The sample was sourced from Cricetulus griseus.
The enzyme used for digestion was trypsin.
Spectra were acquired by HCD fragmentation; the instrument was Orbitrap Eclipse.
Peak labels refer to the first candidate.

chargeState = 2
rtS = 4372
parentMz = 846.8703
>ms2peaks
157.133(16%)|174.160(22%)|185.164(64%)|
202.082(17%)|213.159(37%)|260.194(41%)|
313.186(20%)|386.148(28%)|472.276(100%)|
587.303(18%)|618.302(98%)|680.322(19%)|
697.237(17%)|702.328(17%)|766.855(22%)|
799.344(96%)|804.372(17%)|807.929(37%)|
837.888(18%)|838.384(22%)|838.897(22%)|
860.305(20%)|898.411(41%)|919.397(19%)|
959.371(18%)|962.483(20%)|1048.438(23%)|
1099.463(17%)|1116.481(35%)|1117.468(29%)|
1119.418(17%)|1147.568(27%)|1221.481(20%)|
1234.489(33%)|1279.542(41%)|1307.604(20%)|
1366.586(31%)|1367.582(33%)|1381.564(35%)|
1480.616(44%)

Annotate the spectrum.
260.194 = y(2) | 386.148 = b(3) | 472.276 = y(4) | 587.303 = y(5) | 702.328 = y(6) | 766.855 = y(13)(2+) | 860.305 = b(7)-H2O | 962.483 = y(8) | 1147.568 = y(10) | 1221.481 = b(10) | 1307.604 = y(11)

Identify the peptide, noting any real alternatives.
C[+57.0215]PQC[+57.0215]GQFLDDPDLK
Certainty: secure